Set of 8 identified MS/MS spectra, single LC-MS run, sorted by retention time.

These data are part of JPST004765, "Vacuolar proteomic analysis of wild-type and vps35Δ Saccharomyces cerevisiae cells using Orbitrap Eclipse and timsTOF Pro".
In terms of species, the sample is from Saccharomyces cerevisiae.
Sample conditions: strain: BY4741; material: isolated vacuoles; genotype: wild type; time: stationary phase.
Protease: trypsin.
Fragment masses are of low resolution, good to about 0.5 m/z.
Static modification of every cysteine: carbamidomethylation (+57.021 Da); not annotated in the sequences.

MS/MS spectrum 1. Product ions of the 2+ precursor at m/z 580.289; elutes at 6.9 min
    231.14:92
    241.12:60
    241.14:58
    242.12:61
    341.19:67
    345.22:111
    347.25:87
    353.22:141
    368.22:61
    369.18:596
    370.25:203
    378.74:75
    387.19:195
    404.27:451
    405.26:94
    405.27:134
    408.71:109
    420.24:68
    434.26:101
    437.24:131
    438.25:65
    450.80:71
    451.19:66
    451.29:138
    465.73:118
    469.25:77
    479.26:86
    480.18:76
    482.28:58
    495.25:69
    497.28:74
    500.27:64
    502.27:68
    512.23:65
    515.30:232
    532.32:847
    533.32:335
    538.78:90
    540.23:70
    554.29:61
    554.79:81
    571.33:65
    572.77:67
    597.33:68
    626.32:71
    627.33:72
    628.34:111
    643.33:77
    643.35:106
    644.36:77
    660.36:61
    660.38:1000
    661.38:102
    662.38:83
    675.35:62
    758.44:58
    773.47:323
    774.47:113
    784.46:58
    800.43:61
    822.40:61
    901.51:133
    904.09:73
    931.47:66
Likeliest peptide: EEQLQQGATR
Estimated probability: 99%
Share of listed intensity explained: 60%
Backbone bonds with an ion: 6 of 9
Neutral mass: 1158.563 Da
Peptide ends: one end was not made by the enzyme
Fragment annotation:
    231.14:92 "a(2)"
    241.12:60 "b(2)-H2O"
    241.14:58 "?"
    242.12:61 "?"
    341.19:67 "?"
    345.22:111 "?"
    347.25:87 "y(3)"
    353.22:141 "?"
    368.22:61 "?"
    369.18:596 "b(3)-H2O"
    370.25:203 "?"
    378.74:75 "?"
    387.19:195 "b(3)"
    404.27:451 "y(4)"
    405.26:94 "y(4) iso1"
    405.27:134 "?"
    408.71:109 "?"
    420.24:68 "?"
    434.26:101 "?"
    437.24:131 "?"
    438.25:65 "?"
    450.80:71 "?"
    451.19:66 "?"
    451.29:138 "y(8) 2+"
    465.73:118 "?"
    469.25:77 "?"
    479.26:86 "?"
    480.18:76 "?"
    482.28:58 "b(4)-H2O"
    495.25:69 "?"
    497.28:74 "?"
    500.27:64 "b(4)"
    502.27:68 "?"
    512.23:65 "?"
    515.30:232 "y(5)-NH3"
    532.32:847 "y(5)"
    533.32:335 "y(5) iso1"
    538.78:90 "?"
    540.23:70 "?"
    554.29:61 "?"
    554.79:81 "?"
    571.33:65 "prec-H2O 2+"
    572.77:67 "?"
    597.33:68 "?"
    626.32:71 "?"
    627.33:72 "?"
    628.34:111 "b(5)"
    643.33:77 "?"
    643.35:106 "y(6)-NH3"
    644.36:77 "?"
    660.36:61 "?"
    660.38:1000 "y(6)"
    661.38:102 "y(6) iso1"
    662.38:83 "?"
    675.35:62 "?"
    758.44:58 "?"
    773.47:323 "y(7)"
    774.47:113 "y(7) iso1"
    784.46:58 "?"
    800.43:61 "?"
    822.40:61 "?"
    901.51:133 "y(8)"
    904.09:73 "?"
    931.47:66 "?"

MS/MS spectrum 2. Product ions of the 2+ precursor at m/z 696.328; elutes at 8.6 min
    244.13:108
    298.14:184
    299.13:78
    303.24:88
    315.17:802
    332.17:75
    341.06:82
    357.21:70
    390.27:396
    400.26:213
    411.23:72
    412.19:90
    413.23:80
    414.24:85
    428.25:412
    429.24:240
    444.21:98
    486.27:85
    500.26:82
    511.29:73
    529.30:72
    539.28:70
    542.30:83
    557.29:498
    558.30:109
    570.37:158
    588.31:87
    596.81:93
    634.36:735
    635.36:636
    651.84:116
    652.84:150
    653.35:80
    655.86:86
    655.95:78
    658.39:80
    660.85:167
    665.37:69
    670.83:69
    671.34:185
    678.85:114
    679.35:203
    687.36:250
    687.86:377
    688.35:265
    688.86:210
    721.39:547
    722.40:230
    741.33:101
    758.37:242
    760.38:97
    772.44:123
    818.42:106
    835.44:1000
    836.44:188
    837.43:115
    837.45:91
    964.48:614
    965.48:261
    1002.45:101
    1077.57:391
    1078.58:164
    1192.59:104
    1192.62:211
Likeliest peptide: AQDLENSPM[Oxidation]SVGK
Estimated probability: 99%
Share of listed intensity explained: 65%
Backbone bonds with an ion: 9 of 12
Neutral mass: 1390.641 Da
Peptide ends: one end was not made by the enzyme
Fragment annotation:
    244.13:108 "?"
    298.14:184 "b(3)-NH3"
    299.13:78 "?"
    303.24:88 "y(3)"
    315.17:802 "b(3)"
    332.17:75 "?"
    341.06:82 "?"
    357.21:70 "?"
    390.27:396 "y(4)"
    400.26:213 "a(4)"
    411.23:72 "b(4)-NH3"
    412.19:90 "?"
    413.23:80 "?"
    414.24:85 "?"
    428.25:412 "b(4)"
    429.24:240 "?"
    444.21:98 "?"
    486.27:85 "?"
    500.26:82 "?"
    511.29:73 "?"
    529.30:72 "a(5)"
    539.28:70 "b(5)-H2O"
    542.30:83 "?"
    557.29:498 "b(5)"
    558.30:109 "b(5) iso1"
    570.37:158 "?"
    588.31:87 "?"
    596.81:93 "y(11) 2+"
    634.36:735 "y(6)"
    635.36:636 "?"
    651.84:116 "?"
    652.84:150 "?"
    653.35:80 "b(6)-H2O"
    655.86:86 "?"
    655.95:78 "?"
    658.39:80 "?"
    660.85:167 "y(12) 2+"
    665.37:69 "?"
    670.83:69 "?"
    671.34:185 "b(6)"
    678.85:114 "?"
    679.35:203 "?"
    687.36:250 "prec-H2O 2+"
    687.86:377 "?"
    688.35:265 "?"
    688.86:210 "?"
    721.39:547 "y(7)"
    722.40:230 "y(7) iso1"
    741.33:101 "b(7)-NH3"
    758.37:242 "b(7)"
    760.38:97 "?"
    772.44:123 "?"
    818.42:106 "y(8)-NH3"
    835.44:1000 "y(8)"
    836.44:188 "y(8) iso1"
    837.43:115 "?"
    837.45:91 "?"
    964.48:614 "y(9)"
    965.48:261 "y(9) iso1"
    1002.45:101 "b(9)"
    1077.57:391 "y(10)"
    1078.58:164 "y(10) iso1"
    1192.59:104 "?"
    1192.62:211 "y(11)"

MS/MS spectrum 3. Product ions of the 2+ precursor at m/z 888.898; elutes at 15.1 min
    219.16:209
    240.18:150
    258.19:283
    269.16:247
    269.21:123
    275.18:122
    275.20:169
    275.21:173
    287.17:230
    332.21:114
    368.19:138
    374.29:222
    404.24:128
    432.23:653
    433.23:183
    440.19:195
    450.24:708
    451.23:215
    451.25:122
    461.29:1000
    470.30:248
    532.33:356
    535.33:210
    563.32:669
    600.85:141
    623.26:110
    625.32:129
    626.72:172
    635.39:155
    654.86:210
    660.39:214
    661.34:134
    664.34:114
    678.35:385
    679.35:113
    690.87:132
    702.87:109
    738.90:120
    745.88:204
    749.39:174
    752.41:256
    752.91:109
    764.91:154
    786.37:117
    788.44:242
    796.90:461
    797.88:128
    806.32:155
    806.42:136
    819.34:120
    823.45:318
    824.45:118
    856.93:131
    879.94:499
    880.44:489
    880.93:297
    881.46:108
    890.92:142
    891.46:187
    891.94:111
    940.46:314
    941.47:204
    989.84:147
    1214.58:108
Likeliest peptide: NATYIDEM[Oxidation]YQAWQK
Estimated probability: 99%
Share of listed intensity explained: 48%
Backbone bonds with an ion: 9 of 13
Neutral mass: 1775.781 Da
Peptide ends: one end was not made by the enzyme
Fragment annotation:
    219.16:209 "?"
    240.18:150 "?"
    258.19:283 "y(2)-NH3"
    269.16:247 "b(3)-H2O"
    269.21:123 "?"
    275.18:122 "?"
    275.20:169 "?"
    275.21:173 "y(2)"
    287.17:230 "b(3)"
    332.21:114 "?"
    368.19:138 "?"
    374.29:222 "?"
    404.24:128 "?"
    432.23:653 "b(4)-H2O"
    433.23:183 "?"
    440.19:195 "?"
    450.24:708 "b(4)"
    451.23:215 "b(4) iso1"
    451.25:122 "?"
    461.29:1000 "y(3)"
    470.30:248 "?"
    532.33:356 "y(4)"
    535.33:210 "a(5)"
    563.32:669 "b(5)"
    600.85:141 "?"
    623.26:110 "?"
    625.32:129 "?"
    626.72:172 "?"
    635.39:155 "?"
    654.86:210 "?"
    660.39:214 "y(5)"
    661.34:134 "?"
    664.34:114 "y(10) 2+"
    678.35:385 "b(6)"
    679.35:113 "b(6) iso1"
    690.87:132 "?"
    702.87:109 "?"
    738.90:120 "?"
    745.88:204 "y(11) 2+"
    749.39:174 "?"
    752.41:256 "?"
    752.91:109 "?"
    764.91:154 "?"
    786.37:117 "?"
    788.44:242 "?"
    796.90:461 "?"
    797.88:128 "?"
    806.32:155 "?"
    806.42:136 "y(6)-NH3"
    819.34:120 "?"
    823.45:318 "y(6)"
    824.45:118 "y(6) iso1"
    856.93:131 "?"
    879.94:499 "prec-H2O 2+"
    880.44:489 "?"
    880.93:297 "?"
    881.46:108 "?"
    890.92:142 "?"
    891.46:187 "?"
    891.94:111 "?"
    940.46:314 "?"
    941.47:204 "?"
    989.84:147 "?"
    1214.58:108 "y(9)"

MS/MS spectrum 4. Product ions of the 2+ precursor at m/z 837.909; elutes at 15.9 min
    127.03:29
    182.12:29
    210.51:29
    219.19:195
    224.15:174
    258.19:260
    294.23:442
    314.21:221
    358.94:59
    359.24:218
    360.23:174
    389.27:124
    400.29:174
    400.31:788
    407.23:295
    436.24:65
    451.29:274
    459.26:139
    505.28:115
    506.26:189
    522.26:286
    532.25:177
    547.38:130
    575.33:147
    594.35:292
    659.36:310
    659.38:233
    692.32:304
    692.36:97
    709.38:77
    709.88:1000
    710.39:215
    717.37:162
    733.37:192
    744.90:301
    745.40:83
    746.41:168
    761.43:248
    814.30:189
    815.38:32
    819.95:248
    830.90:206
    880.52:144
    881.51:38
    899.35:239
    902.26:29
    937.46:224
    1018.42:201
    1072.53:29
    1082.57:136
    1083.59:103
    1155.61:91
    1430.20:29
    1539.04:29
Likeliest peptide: SVATYADSFEGFPKR
Estimated probability: 90%
Share of listed intensity explained: 28%
Backbone bonds with an ion: 9 of 14
Neutral mass: 1673.803 Da
Peptide ends: one end was not made by the enzyme
Fragment annotation:
    127.03:29 "?"
    182.12:29 "?"
    210.51:29 "?"
    219.19:195 "?"
    224.15:174 "?"
    258.19:260 "b(3)"
    294.23:442 "?"
    314.21:221 "?"
    358.94:59 "?"
    359.24:218 "b(4)"
    360.23:174 "?"
    389.27:124 "?"
    400.29:174 "?"
    400.31:788 "y(3)"
    407.23:295 "?"
    436.24:65 "?"
    451.29:274 "?"
    459.26:139 "?"
    505.28:115 "b(5)-NH3"
    506.26:189 "?"
    522.26:286 "b(5)"
    532.25:177 "?"
    547.38:130 "y(4)"
    575.33:147 "b(6)-H2O"
    594.35:292 "?"
    659.36:310 "?"
    659.38:233 "?"
    692.32:304 "?"
    692.36:97 "?"
    709.38:77 "y(12) 2+"
    709.88:1000 "?"
    710.39:215 "?"
    717.37:162 "?"
    733.37:192 "y(6)"
    744.90:301 "y(13) 2+"
    745.40:83 "?"
    746.41:168 "?"
    761.43:248 "?"
    814.30:189 "?"
    815.38:32 "?"
    819.95:248 "?"
    830.90:206 "?"
    880.52:144 "y(7)"
    881.51:38 "y(7) iso1"
    899.35:239 "?"
    902.26:29 "?"
    937.46:224 "?"
    1018.42:201 "?"
    1072.53:29 "?"
    1082.57:136 "y(9)"
    1083.59:103 "y(9) iso1"
    1155.61:91 "?"
    1430.20:29 "?"
    1539.04:29 "?"

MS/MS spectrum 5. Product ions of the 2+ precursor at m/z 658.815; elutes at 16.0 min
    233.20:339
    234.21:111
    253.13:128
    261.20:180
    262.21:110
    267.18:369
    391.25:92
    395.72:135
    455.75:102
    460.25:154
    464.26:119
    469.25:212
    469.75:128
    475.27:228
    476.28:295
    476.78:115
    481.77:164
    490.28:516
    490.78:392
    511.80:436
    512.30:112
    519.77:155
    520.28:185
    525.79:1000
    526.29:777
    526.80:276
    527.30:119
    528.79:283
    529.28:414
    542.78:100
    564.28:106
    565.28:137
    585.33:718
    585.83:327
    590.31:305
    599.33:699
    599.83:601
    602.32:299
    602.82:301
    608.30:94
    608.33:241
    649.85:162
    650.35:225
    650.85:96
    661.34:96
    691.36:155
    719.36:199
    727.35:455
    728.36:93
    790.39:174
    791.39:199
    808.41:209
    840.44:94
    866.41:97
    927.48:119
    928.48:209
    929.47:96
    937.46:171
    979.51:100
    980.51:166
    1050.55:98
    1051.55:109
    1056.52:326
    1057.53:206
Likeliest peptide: LFESLHDHAFT
Estimated probability: 99%
Share of listed intensity explained: 39%
Backbone bonds with an ion: 10 of 10
Neutral mass: 1315.615 Da
Peptide ends: one end was not made by the enzyme
Fragment annotation:
    233.20:339 "a(2)"
    234.21:111 "?"
    253.13:128 "?"
    261.20:180 "b(2)"
    262.21:110 "?"
    267.18:369 "y(2)"
    391.25:92 "?"
    395.72:135 "?"
    455.75:102 "?"
    460.25:154 "?"
    464.26:119 "y(8) 2+"
    469.25:212 "?"
    469.75:128 "?"
    475.27:228 "y(4)"
    476.28:295 "?"
    476.78:115 "?"
    481.77:164 "?"
    490.28:516 "b(8) 2+"
    490.78:392 "?"
    511.80:436 "?"
    512.30:112 "?"
    519.77:155 "?"
    520.28:185 "?"
    525.79:1000 "b(9) 2+"
    526.29:777 "?"
    526.80:276 "?"
    527.30:119 "?"
    528.79:283 "y(9) 2+"
    529.28:414 "?"
    542.78:100 "?"
    564.28:106 "?"
    565.28:137 "?"
    585.33:718 "?"
    585.83:327 "?"
    590.31:305 "y(5)"
    599.33:699 "b(10) 2+"
    599.83:601 "?"
    602.32:299 "y(10) 2+"
    602.82:301 "?"
    608.30:94 "?"
    608.33:241 "?"
    649.85:162 "prec-H2O 2+"
    650.35:225 "?"
    650.85:96 "?"
    661.34:96 "?"
    691.36:155 "?"
    719.36:199 "?"
    727.35:455 "y(6)"
    728.36:93 "y(6) iso1"
    790.39:174 "?"
    791.39:199 "?"
    808.41:209 "?"
    840.44:94 "y(7)"
    866.41:97 "?"
    927.48:119 "y(8)"
    928.48:209 "?"
    929.47:96 "?"
    937.46:171 "?"
    979.51:100 "b(8)"
    980.51:166 "?"
    1050.55:98 "b(9)"
    1051.55:109 "?"
    1056.52:326 "y(9)"
    1057.53:206 "y(9) iso1"

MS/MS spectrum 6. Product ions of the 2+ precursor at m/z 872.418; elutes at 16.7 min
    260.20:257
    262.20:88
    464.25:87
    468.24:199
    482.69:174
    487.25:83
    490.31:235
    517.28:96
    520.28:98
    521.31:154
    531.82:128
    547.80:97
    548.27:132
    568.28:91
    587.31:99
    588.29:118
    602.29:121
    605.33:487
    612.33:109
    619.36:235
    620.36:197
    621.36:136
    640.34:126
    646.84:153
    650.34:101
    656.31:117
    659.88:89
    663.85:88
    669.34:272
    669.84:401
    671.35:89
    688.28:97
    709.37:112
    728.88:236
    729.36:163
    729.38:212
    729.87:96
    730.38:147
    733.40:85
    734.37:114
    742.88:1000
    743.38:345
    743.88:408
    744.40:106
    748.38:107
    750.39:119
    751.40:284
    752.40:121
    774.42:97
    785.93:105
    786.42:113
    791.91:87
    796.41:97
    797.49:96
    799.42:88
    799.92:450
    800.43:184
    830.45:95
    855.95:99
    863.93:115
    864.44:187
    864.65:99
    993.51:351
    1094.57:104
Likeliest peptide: VFKDEPNYTENFIQ
Estimated probability: 99%
Share of listed intensity explained: 30%
Backbone bonds with an ion: 7 of 13
Neutral mass: 1742.821 Da
Peptide ends: one end was not made by the enzyme
Fragment annotation:
    260.20:257 "y(2)"
    262.20:88 "?"
    464.25:87 "?"
    468.24:199 "?"
    482.69:174 "?"
    487.25:83 "?"
    490.31:235 "b(4)"
    517.28:96 "?"
    520.28:98 "?"
    521.31:154 "y(4)"
    531.82:128 "?"
    547.80:97 "?"
    548.27:132 "?"
    568.28:91 "?"
    587.31:99 "?"
    588.29:118 "?"
    602.29:121 "b(5)-NH3"
    605.33:487 "?"
    612.33:109 "?"
    619.36:235 "b(5)"
    620.36:197 "?"
    621.36:136 "?"
    640.34:126 "?"
    646.84:153 "?"
    650.34:101 "y(5)"
    656.31:117 "?"
    659.88:89 "?"
    663.85:88 "?"
    669.34:272 "?"
    669.84:401 "?"
    671.35:89 "?"
    688.28:97 "?"
    709.37:112 "?"
    728.88:236 "?"
    729.36:163 "?"
    729.38:212 "?"
    729.87:96 "?"
    730.38:147 "?"
    733.40:85 "y(6)-H2O"
    734.37:114 "y(6)-NH3"
    742.88:1000 "b(12) 2+"
    743.38:345 "?"
    743.88:408 "?"
    744.40:106 "?"
    748.38:107 "?"
    750.39:119 "?"
    751.40:284 "y(6)"
    752.40:121 "y(6) iso1"
    774.42:97 "?"
    785.93:105 "?"
    786.42:113 "?"
    791.91:87 "?"
    796.41:97 "?"
    797.49:96 "?"
    799.42:88 "?"
    799.92:450 "?"
    800.43:184 "?"
    830.45:95 "b(7)"
    855.95:99 "?"
    863.93:115 "?"
    864.44:187 "?"
    864.65:99 "?"
    993.51:351 "b(8)"
    1094.57:104 "b(9)"

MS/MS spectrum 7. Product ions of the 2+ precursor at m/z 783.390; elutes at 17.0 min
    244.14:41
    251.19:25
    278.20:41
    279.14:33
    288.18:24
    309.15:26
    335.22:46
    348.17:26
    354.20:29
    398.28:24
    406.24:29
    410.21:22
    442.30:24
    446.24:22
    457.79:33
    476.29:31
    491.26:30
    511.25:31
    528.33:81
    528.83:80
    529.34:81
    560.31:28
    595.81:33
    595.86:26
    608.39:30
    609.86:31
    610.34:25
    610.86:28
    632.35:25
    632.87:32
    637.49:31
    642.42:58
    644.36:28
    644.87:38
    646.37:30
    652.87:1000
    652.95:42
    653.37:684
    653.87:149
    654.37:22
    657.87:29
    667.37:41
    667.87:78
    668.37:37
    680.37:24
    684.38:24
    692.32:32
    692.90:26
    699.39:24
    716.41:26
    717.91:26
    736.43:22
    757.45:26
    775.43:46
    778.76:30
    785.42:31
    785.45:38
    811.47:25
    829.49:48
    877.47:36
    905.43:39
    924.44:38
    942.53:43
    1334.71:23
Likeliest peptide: KIAESLDANLYDVD
Estimated probability: 90%
Share of listed intensity explained: 9%
Backbone bonds with an ion: 7 of 13
Neutral mass: 1564.765 Da
Peptide ends: one end was not made by the enzyme
Fragment annotation:
    244.14:41 "?"
    251.19:25 "?"
    278.20:41 "?"
    279.14:33 "?"
    288.18:24 "?"
    309.15:26 "?"
    335.22:46 "?"
    348.17:26 "y(3)"
    354.20:29 "?"
    398.28:24 "?"
    406.24:29 "?"
    410.21:22 "?"
    442.30:24 "b(4)"
    446.24:22 "?"
    457.79:33 "?"
    476.29:31 "?"
    491.26:30 "?"
    511.25:31 "?"
    528.33:81 "b(10) 2+"
    528.83:80 "?"
    529.34:81 "b(5)"
    560.31:28 "?"
    595.81:33 "?"
    595.86:26 "?"
    608.39:30 "?"
    609.86:31 "?"
    610.34:25 "?"
    610.86:28 "?"
    632.35:25 "?"
    632.87:32 "?"
    637.49:31 "?"
    642.42:58 "b(6)"
    644.36:28 "?"
    644.87:38 "?"
    646.37:30 "?"
    652.87:1000 "?"
    652.95:42 "?"
    653.37:684 "?"
    653.87:149 "?"
    654.37:22 "?"
    657.87:29 "?"
    667.37:41 "?"
    667.87:78 "?"
    668.37:37 "?"
    680.37:24 "?"
    684.38:24 "?"
    692.32:32 "?"
    692.90:26 "?"
    699.39:24 "?"
    716.41:26 "?"
    717.91:26 "?"
    736.43:22 "?"
    757.45:26 "b(7)"
    775.43:46 "?"
    778.76:30 "?"
    785.42:31 "?"
    785.45:38 "?"
    811.47:25 "b(8)-NH3"
    829.49:48 "?"
    877.47:36 "?"
    905.43:39 "?"
    924.44:38 "?"
    942.53:43 "b(9)"
    1334.71:23 "?"

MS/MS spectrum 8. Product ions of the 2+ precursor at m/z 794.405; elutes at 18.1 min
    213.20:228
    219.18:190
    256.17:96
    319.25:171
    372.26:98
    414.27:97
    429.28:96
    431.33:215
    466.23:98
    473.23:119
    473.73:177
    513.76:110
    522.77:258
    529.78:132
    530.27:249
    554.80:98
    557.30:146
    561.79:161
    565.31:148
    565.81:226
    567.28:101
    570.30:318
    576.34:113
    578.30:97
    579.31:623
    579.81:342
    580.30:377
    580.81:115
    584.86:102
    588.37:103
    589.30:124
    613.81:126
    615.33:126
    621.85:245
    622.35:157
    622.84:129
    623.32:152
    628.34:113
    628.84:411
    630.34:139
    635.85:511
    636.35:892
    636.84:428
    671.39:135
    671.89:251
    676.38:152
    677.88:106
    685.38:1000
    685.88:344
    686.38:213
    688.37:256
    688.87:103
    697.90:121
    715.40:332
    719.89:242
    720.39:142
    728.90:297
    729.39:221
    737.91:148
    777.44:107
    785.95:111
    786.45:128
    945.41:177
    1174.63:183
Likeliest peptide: LVSNGTDSHM[Oxidation]VLVSL
Estimated probability: 99%
Share of listed intensity explained: 27%
Backbone bonds with an ion: 5 of 14
Neutral mass: 1586.795 Da
Peptide ends: one end was not made by the enzyme
Fragment annotation:
    213.20:228 "b(2)"
    219.18:190 "y(2)"
    256.17:96 "?"
    319.25:171 "?"
    372.26:98 "?"
    414.27:97 "b(4)"
    429.28:96 "?"
    431.33:215 "y(4)"
    466.23:98 "?"
    473.23:119 "?"
    473.73:177 "?"
    513.76:110 "?"
    522.77:258 "?"
    529.78:132 "?"
    530.27:249 "?"
    554.80:98 "?"
    557.30:146 "?"
    561.79:161 "?"
    565.31:148 "?"
    565.81:226 "?"
    567.28:101 "?"
    570.30:318 "?"
    576.34:113 "?"
    578.30:97 "?"
    579.31:623 "b(11) 2+"
    579.81:342 "?"
    580.30:377 "?"
    580.81:115 "?"
    584.86:102 "?"
    588.37:103 "?"
    589.30:124 "?"
    613.81:126 "?"
    615.33:126 "?"
    621.85:245 "?"
    622.35:157 "?"
    622.84:129 "?"
    623.32:152 "?"
    628.34:113 "?"
    628.84:411 "?"
    630.34:139 "?"
    635.85:511 "b(12) 2+ or y(12)-H2O 2+"
    636.35:892 "?"
    636.84:428 "?"
    671.39:135 "?"
    671.89:251 "?"
    676.38:152 "?"
    677.88:106 "?"
    685.38:1000 "b(13) 2+"
    685.88:344 "?"
    686.38:213 "?"
    688.37:256 "y(13) 2+"
    688.87:103 "?"
    697.90:121 "?"
    715.40:332 "?"
    719.89:242 "?"
    720.39:142 "?"
    728.90:297 "b(14) 2+ or y(14)-H2O 2+"
    729.39:221 "?"
    737.91:148 "y(14) 2+"
    777.44:107 "?"
    785.95:111 "?"
    786.45:128 "?"
    945.41:177 "?"
    1174.63:183 "y(11)"